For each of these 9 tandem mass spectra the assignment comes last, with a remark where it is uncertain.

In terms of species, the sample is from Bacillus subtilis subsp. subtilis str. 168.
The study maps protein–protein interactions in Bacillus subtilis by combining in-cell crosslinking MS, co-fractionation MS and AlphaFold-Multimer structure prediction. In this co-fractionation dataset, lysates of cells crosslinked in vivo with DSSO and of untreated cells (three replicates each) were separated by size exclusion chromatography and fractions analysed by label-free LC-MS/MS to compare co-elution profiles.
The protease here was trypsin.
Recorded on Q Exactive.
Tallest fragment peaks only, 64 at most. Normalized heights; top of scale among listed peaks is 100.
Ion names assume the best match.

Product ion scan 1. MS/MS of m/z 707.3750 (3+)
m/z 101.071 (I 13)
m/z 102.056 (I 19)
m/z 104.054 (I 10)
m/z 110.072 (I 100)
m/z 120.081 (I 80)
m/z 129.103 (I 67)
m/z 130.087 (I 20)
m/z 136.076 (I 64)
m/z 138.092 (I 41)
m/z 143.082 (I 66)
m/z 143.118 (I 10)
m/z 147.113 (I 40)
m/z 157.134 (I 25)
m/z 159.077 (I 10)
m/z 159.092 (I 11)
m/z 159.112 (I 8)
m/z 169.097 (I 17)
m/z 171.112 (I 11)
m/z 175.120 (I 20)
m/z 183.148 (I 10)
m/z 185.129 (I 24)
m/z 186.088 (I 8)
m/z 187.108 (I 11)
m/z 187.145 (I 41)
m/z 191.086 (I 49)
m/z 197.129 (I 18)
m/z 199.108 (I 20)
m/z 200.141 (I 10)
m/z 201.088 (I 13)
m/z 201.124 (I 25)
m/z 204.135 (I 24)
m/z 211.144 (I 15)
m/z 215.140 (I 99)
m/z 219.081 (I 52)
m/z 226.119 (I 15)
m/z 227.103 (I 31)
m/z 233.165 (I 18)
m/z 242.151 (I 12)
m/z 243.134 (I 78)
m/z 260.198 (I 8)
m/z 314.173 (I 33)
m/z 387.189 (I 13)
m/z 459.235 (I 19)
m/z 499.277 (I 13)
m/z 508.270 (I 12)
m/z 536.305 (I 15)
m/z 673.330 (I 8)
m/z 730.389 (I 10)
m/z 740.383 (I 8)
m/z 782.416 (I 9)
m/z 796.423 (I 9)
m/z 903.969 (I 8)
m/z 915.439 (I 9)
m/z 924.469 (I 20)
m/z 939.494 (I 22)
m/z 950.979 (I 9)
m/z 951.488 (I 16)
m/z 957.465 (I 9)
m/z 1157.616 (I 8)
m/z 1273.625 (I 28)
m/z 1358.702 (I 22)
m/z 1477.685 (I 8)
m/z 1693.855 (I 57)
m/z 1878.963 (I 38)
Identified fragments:
147.113: y1 +K
260.198: y2 +I
204.135: y3^2+ +F
536.305: y4 +E
1693.855: y14
903.969: y15^2+ +I
939.494: y16^2+ +A
243.134: b2 +LE
314.173: b3 +A
129.103: y1-H2O
130.087: y1-NH3
215.140: a2
102.056: Imm-E
104.054: Imm-M
110.072: Imm-H
120.081: Imm-F
Rank 1: LEAIMGFHVELTKDEFIK
ID confidence: strong, 90%
PTMs: none | Cleavages seen: 7 of 17 | Taxon: Bacillus subtilis

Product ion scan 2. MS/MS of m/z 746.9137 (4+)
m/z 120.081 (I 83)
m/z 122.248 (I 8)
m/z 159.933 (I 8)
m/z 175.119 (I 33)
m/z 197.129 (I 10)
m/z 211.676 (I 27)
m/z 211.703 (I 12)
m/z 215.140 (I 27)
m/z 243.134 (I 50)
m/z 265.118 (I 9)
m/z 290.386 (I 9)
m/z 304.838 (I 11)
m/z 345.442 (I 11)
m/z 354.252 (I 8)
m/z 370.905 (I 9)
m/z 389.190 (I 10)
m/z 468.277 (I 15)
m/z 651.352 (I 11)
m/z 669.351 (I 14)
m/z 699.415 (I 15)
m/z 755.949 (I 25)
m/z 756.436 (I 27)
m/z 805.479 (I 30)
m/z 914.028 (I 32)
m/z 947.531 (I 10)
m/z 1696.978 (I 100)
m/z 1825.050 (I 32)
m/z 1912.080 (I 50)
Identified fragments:
175.119: y1 +R
468.277: y3 +RH
699.415: y11^2+
755.949: y12^2+ +L
805.479: y13^2+ +V
1696.978: y14 +S
1825.050: y15 +Q
1912.080: y16 +S
243.134: b2 +EL
669.351: b6
947.531: y16-H2O^2+
651.352: b6-H2O
215.140: a2
120.081: Imm-F
Rank 1: ELIQNAFGSLSQSVLNTIFLLIDRHR
ID confidence: strong, 90%
PTMs: none | Cleavages seen: 10 of 25 | Taxon: Bacillus subtilis

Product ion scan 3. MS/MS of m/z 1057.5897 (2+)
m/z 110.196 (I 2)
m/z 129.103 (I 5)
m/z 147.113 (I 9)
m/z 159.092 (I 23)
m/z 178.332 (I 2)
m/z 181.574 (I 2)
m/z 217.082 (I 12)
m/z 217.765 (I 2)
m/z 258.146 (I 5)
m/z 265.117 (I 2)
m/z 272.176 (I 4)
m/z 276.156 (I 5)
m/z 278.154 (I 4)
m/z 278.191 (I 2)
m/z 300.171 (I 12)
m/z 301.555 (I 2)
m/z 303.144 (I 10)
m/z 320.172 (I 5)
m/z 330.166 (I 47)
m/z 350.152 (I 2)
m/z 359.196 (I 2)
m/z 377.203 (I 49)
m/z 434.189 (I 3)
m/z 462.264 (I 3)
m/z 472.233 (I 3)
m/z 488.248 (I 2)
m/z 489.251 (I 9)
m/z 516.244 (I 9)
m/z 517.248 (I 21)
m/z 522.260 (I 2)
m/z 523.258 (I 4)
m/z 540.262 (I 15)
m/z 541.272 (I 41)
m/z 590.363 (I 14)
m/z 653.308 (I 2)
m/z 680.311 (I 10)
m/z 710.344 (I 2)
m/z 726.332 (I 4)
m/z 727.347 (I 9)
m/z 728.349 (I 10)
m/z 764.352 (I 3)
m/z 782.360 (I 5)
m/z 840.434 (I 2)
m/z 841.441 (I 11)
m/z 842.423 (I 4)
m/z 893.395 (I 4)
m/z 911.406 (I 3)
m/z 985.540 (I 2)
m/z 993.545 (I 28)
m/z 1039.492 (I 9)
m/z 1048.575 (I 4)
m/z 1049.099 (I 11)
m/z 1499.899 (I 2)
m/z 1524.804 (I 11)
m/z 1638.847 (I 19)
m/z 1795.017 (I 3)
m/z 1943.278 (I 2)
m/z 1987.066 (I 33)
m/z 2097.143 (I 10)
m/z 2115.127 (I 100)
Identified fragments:
147.113: y1 +K
590.363: y5
1795.017: y17
320.172: b2 +YR
1524.804: b14
129.103: y1-H2O
303.144: b2-NH3
1048.575: prec-H2O^2+
Rank 1: YRPQAPIVAVTVNDSISRK
ID confidence: weak, 60%

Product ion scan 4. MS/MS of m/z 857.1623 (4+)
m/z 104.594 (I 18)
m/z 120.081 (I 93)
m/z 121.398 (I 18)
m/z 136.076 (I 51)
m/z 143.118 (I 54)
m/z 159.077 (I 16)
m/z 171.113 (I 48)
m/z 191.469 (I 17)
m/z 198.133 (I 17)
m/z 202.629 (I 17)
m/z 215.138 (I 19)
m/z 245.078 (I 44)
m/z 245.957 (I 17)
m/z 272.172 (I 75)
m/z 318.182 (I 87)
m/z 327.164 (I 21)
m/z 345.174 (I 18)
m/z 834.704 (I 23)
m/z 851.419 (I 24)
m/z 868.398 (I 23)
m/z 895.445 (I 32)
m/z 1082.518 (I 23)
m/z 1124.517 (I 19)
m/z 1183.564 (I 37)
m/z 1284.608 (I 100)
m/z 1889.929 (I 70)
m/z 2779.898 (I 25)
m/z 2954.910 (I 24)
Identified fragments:
272.172: y2 +PR
851.419: y15^2+
1889.929: y17 +TS
171.113: b2 +GI
345.174: b4 +SS
327.164: b4-H2O
143.118: a2
136.076: Imm-Y
Rank 1: GISSLSAADYDVDELTSAAAMLEEEAKKEEPR
ID confidence: weak, 60%

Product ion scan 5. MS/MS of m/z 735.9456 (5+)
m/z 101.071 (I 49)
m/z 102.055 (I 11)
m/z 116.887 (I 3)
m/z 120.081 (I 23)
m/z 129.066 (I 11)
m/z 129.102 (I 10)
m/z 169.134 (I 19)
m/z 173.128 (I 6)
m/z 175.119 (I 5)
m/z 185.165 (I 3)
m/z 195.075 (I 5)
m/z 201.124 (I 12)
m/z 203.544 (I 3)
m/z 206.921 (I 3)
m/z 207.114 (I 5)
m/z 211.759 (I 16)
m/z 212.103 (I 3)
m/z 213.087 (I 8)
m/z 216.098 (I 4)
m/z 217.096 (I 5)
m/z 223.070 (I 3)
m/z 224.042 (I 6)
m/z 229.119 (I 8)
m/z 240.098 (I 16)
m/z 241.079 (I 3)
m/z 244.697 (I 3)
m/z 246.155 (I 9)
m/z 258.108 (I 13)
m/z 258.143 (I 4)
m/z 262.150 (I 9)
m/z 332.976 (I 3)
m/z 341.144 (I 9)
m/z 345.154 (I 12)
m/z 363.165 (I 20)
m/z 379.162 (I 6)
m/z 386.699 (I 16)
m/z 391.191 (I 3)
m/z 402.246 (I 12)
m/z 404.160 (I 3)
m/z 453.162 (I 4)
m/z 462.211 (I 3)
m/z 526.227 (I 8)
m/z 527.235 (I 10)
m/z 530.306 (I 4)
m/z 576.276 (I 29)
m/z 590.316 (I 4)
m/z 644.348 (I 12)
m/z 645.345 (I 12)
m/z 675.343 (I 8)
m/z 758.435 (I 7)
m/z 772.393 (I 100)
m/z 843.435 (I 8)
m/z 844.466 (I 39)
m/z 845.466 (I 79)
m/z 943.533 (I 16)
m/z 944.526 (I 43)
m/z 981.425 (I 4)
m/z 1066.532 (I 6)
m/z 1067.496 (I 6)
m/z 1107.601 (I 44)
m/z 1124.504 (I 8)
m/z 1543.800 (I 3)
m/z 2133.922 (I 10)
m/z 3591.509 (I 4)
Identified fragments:
175.119: y1 +R
262.150: y2 +S
391.191: y3 +E
576.276: y5 +GQ
675.343: y6 +V
772.393: y7 +P
386.699: y7^2+
843.435: y8 +A
201.124: b2 +IS
2133.922: b18
173.128: a2
101.071: Imm-Q
102.055: Imm-E
Rank 1: ISLDKDENEIEHHNEENSLVEQETAPVGQESR
ID confidence: strong, 90%
PTMs: none | Cleavages seen: 9 of 31 | Taxon: Bacillus subtilis

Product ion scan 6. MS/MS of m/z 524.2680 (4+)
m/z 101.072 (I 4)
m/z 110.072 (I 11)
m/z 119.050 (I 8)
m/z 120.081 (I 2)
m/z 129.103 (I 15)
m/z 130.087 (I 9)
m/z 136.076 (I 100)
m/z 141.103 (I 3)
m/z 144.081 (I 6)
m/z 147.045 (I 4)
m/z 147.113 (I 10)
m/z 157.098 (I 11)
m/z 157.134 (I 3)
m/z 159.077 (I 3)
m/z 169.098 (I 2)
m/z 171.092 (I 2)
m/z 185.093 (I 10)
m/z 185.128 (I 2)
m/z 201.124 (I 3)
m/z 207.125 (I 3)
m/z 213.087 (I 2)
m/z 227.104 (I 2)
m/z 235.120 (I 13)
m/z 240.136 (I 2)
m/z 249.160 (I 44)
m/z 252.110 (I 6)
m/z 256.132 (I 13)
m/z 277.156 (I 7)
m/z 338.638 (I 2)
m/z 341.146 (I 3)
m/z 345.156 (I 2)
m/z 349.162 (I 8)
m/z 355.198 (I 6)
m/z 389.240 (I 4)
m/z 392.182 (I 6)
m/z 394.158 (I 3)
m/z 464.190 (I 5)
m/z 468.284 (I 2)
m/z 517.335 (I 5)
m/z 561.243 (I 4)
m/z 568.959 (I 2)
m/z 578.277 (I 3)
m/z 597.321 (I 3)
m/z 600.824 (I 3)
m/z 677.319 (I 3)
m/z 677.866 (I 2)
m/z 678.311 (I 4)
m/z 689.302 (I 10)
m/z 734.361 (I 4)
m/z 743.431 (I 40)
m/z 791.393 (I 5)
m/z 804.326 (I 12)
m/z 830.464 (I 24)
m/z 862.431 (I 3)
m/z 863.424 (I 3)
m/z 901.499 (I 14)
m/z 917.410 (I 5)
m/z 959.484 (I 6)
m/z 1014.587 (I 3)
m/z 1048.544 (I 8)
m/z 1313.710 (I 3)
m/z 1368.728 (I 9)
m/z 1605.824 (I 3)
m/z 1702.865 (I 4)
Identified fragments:
147.113: y1 +K
389.240: y3 +LE
517.335: y4 +K
743.431: y6 +PE
830.464: y7 +S
901.499: y8 +A
1014.587: y9 +L
677.866: y12^2+ +PDQ
1605.824: y14 +HN
1702.865: y15 +P
277.156: b2 +YI
392.182: b3 +D
129.103: y1-H2O
130.087: y1-NH3
249.160: a2
157.098: internal SP-CO
157.134: internal LA-CO
159.077: internal AS
185.093: internal SP
185.128: internal LA
207.125: internal PH-CO
213.087: internal DP
227.104: internal PE
235.120: internal PH
252.110: internal HN
341.146: internal PDQ
349.162: internal PHN
355.198: internal PEK
464.190: internal DPHN
468.284: internal PEKL
561.243: internal PHNPD
597.321: internal PEKLE
689.302: internal PHNPDQ
101.072: Imm-Q
110.072: Imm-H
136.076: Imm-Y
Rank 1: YIDPHNPDQLASPEKLEK
ID confidence: very strong, 99%
PTMs: none | Cleavages seen: 11 of 17 | Taxon: Bacillus subtilis

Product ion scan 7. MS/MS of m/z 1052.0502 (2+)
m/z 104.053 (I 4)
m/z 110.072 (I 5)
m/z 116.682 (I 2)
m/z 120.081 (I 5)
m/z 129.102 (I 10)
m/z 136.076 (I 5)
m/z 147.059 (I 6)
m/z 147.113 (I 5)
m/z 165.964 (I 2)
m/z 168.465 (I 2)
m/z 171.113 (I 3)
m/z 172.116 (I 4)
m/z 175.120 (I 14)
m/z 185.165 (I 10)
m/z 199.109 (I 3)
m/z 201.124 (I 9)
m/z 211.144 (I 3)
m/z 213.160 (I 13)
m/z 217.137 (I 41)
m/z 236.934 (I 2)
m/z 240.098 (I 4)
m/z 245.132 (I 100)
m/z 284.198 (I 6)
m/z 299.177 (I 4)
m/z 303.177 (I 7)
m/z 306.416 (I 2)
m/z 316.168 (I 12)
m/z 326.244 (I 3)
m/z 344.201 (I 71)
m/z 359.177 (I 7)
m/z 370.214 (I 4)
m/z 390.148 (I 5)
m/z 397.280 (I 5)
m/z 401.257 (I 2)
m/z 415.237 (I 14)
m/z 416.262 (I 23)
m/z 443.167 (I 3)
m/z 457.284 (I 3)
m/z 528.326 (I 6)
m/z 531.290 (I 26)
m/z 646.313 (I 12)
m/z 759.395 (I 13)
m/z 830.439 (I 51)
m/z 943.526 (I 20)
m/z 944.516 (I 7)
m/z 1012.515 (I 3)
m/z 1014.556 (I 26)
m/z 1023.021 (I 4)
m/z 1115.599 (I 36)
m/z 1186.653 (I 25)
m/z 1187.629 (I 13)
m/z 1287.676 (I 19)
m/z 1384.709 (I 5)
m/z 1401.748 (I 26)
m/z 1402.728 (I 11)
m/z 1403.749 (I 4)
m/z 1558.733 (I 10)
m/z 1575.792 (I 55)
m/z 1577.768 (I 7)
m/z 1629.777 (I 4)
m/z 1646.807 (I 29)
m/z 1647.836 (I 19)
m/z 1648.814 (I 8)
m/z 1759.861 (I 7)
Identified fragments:
175.120: y1 +R
303.177: y2 +Q
416.262: y3 +I
531.290: y4 +D
646.313: y5 +D
759.395: y6 +L
830.439: y7 +A
943.526: y8 +I
1014.556: y9 +A
1115.599: y10 +T
1186.653: y11 +A
1287.676: y12 +T
1401.748: y13 +N
1575.792: y14 +C[+71.0371]
1646.807: y15 +A
245.132: b2 +ML
344.201: b3 +V
457.284: b4 +I
528.326: b5 +A
1384.709: y13-NH3
1558.733: y14-NH3
1629.777: y15-NH3
217.137: a2
185.165: internal LV-CO
213.160: internal LV
284.198: internal VIA
326.244: internal LVI
359.177: internal IAC[+71.0371]
397.280: internal LVIA
104.053: Imm-M
Rank 1: MLVIAC[+71.0371]NTATAIALDDIQR
ID confidence: strong, 90%
Taxon: Bacillus subtilis

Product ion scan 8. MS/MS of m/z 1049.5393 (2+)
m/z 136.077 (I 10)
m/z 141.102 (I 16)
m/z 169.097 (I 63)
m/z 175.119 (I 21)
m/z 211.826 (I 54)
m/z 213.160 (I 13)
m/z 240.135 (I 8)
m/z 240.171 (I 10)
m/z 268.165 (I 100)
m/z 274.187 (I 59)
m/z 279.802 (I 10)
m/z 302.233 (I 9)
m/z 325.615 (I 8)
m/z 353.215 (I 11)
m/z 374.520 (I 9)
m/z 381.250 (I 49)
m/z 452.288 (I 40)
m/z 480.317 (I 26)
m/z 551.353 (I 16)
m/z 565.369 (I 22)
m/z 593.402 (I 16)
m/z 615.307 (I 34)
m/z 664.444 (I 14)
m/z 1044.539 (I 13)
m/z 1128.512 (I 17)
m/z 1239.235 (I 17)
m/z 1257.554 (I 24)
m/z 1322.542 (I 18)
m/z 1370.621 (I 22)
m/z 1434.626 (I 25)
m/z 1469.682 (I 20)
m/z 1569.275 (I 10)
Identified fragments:
175.119: y1 +R
274.187: y2 +V
615.307: y5 +PED
1434.626: y12
353.215: b4
452.288: b5 +V
565.369: b6 +L
664.444: b7 +V
1128.512: y10-CH4SO
1257.554: y11-CH4SO
240.135: internal APA
268.165: internal PAV
381.250: internal PAVL
480.317: internal PAVLV
593.402: internal PAVLVI
Rank 1: LAPAVLVIEDIDSM(+15.99)PEDVR
ID confidence: strong, 90%
PTMs: oxidation on M14 | Cleavages seen: 7 of 18 | Taxon: Bacillus subtilis

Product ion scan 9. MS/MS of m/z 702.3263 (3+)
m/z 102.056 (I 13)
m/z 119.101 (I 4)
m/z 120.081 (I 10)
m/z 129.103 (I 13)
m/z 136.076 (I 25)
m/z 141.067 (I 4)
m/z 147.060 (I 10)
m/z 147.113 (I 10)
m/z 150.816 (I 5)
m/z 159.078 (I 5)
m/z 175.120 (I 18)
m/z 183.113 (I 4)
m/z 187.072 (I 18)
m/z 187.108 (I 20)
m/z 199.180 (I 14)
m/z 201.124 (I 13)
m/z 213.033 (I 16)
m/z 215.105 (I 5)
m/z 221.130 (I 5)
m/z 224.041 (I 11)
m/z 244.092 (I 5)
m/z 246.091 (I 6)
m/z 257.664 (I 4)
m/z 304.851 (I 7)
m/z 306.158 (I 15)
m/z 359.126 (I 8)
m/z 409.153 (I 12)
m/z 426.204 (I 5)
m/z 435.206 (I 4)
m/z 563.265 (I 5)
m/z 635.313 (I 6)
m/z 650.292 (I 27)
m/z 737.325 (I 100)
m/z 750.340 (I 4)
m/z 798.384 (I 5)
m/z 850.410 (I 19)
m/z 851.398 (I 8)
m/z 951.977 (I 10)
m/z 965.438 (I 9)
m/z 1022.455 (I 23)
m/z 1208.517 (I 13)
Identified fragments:
175.120: y1 +R
306.158: y2 +M
435.206: y3 +E
563.265: y4 +Q
650.292: y5 +S
737.325: y6 +S
850.410: y7 +I
965.438: y8 +D
1022.455: y9 +G
1208.517: y11 +GE
635.313: b5
798.384: b6 +Y
199.180: a2
159.078: internal GE-CO
183.113: internal IS-H2O
187.072: internal GE
201.124: internal IS
244.092: internal GEG
246.091: internal C[+71.0371]A
409.153: internal C[+71.0371]AY
426.204: internal YYV
102.056: Imm-E
136.076: Imm-Y
Rank 1: LLC[+71.0371]AYYVGEGDISSQEMR
ID confidence: strong, 90%
Taxon: Bacillus subtilis